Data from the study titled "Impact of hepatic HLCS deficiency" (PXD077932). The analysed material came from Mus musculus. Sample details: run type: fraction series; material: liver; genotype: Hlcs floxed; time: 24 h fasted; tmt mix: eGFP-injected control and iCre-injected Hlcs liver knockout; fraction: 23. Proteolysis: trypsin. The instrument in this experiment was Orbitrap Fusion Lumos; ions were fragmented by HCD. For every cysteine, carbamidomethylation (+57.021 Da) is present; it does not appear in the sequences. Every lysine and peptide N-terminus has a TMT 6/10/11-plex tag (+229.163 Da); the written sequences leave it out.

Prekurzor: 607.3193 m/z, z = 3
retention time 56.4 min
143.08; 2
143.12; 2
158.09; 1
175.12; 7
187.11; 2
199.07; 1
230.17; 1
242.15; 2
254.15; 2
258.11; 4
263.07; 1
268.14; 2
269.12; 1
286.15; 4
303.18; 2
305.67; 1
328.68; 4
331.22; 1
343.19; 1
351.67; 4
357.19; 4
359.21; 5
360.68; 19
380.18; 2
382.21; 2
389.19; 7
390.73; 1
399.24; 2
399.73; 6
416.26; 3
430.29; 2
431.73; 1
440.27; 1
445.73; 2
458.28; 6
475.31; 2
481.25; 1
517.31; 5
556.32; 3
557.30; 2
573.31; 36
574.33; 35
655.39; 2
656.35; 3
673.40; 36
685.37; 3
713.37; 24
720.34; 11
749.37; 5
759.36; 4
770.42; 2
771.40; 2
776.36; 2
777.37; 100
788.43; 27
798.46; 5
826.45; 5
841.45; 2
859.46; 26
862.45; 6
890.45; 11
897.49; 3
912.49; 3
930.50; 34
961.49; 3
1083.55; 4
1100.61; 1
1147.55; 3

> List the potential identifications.
EVDM[Oxidation]GLAADVGTLQR
Confidence: high, 99%

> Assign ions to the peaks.
143.08 is internal AA; 158.09 is y1-NH3; 175.12 is y1; 230.17 is cleaved tag; 242.15 is internal LQ; 258.11 is internal AAD; 263.07 is internal DM[Oxidation]; 286.15 is y2-NH3; 303.18 is y2; 331.22 is a1; 359.21 is b1; 389.19 is internal M[Oxidation]GLA; 399.24 is y3-NH3; 416.26 is y3; 430.29 is a2; 440.27 is b2-H2O; 458.28 is b2; 517.31 is y4; 556.32 is y5-H2O; 557.30 is y5-NH3; 573.31 is b3; 574.33 is y5; 655.39 is y6-H2O; 656.35 is b4-CH4SO; 673.40 is y6; 713.37 is b5-CH4SO; 720.34 is b4; 749.37 is a5; 759.36 is b5-H2O; 770.42 is y7-H2O; 771.40 is y7-NH3; 777.37 is b5; 788.43 is y7; 826.45 is b6-CH4SO; 841.45 is y8-H2O; 859.46 is y8; 862.45 is a6; 890.45 is b6; 897.49 is b7-CH4SO; 912.49 is y9-H2O; 930.50 is y9; 961.49 is b7; 1083.55 is b9-CH4SO; 1100.61 is y11; 1147.55 is b9